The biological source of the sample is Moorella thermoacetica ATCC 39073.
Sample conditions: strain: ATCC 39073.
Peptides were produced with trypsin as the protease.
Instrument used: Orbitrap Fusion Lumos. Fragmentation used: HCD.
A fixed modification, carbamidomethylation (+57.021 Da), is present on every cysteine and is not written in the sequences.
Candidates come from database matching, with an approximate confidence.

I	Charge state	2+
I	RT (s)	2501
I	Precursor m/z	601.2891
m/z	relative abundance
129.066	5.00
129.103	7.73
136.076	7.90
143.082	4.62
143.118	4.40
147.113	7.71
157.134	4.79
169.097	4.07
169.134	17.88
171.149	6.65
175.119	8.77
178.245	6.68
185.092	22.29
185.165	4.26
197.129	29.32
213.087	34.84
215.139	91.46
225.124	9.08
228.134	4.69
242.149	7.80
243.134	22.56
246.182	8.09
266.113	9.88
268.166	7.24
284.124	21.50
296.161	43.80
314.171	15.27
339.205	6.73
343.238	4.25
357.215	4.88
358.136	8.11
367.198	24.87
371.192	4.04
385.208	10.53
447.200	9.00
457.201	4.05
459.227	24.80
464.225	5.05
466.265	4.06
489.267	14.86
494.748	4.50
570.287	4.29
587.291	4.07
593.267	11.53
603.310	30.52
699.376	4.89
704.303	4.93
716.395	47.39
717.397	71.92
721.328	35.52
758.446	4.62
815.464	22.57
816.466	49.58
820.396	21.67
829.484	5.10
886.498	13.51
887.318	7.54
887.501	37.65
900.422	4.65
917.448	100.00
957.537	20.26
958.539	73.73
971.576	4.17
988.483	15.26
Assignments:
y(1) +K 147.113
y(1)-H2O 129.103
a(2) 157.134
imm. Y 136.076
Leading candidate: LAYYISNDDK
Match confidence: 60%
Alternative assignments: none found
Apparently also in the isolation window: EIAAVINGGEVK, 2+, precursor 600.34. Ions: b(2) 243.134, y(2) 246.182, b(3) 314.171, b(4) 385.208, y(5) 489.267, y(6) 603.310, y(7) 716.395, y(8) 815.464, y(9) 886.498, y(10) 957.537